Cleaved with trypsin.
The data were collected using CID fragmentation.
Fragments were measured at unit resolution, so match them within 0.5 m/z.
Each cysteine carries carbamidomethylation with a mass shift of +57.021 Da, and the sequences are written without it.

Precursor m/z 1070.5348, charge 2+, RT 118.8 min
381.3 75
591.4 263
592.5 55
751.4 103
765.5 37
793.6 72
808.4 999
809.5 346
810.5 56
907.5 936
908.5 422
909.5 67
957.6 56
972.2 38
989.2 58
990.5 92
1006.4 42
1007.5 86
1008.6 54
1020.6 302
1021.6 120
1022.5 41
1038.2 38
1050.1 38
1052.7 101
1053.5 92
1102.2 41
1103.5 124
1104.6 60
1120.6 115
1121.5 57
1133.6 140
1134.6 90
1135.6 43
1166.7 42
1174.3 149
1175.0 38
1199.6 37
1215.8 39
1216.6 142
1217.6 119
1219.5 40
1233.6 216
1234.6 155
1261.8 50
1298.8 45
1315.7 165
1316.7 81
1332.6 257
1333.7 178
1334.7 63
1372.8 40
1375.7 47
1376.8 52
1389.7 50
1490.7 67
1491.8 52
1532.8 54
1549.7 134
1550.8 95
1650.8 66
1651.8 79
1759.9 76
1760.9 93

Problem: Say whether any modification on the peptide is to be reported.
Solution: No, nothing to report.

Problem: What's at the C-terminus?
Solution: K = lysine.

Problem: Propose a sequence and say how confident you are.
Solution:
- LNVYCDNQLIVGCPISFK [near certain]

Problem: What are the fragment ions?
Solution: 381.3 [y3]; 591.4 [y5]; 592.5 [y5 isotope]; 751.4 [y6]; 765.5 [b6]; 808.4 [y7]; 809.5 [y7 isotope]; 907.5 [y8]; 908.5 [y8 isotope]; 990.5 [b8-NH3]; 1007.5 [b8]; 1008.6 [b8 isotope]; 1020.6 [y9]; 1021.6 [y9 isotope]; 1103.5 [b9-NH3]; 1104.6 [b9-NH3 isotope]; 1120.6 [b9]; 1121.5 [b9 isotope]; 1133.6 [y10]; 1134.6 [y10 isotope]; 1216.6 [b10-NH3]; 1217.6 [b10-NH3 isotope]; 1233.6 [b10]; 1234.6 [b10 isotope]; 1261.8 [y11]; 1315.7 [b11-NH3]; 1316.7 [b11-NH3 isotope]; 1332.6 [b11]; 1333.7 [b11 isotope]; 1372.8 [b12-NH3]; 1375.7 [y12]; 1389.7 [b12]; 1490.7 [y13]; 1491.8 [y13 isotope]; 1532.8 [b13-NH3]; 1549.7 [b13]; 1550.8 [b13 isotope]; 1650.8 [y14]; 1651.8 [y14 isotope]; 1759.9 [b15]; 1760.9 [b15 isotope]

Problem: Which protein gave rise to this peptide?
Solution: Calponin-homology (CH) domain-containing protein (A0A8W8IQJ7), residues 419 to 436; the same sequence is also encoded elsewhere (other genes: 2).

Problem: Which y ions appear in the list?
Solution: y3, y5, y6, y7, y8, y9, y10, y11, y12, y13 and y14.

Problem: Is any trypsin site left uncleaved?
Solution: No.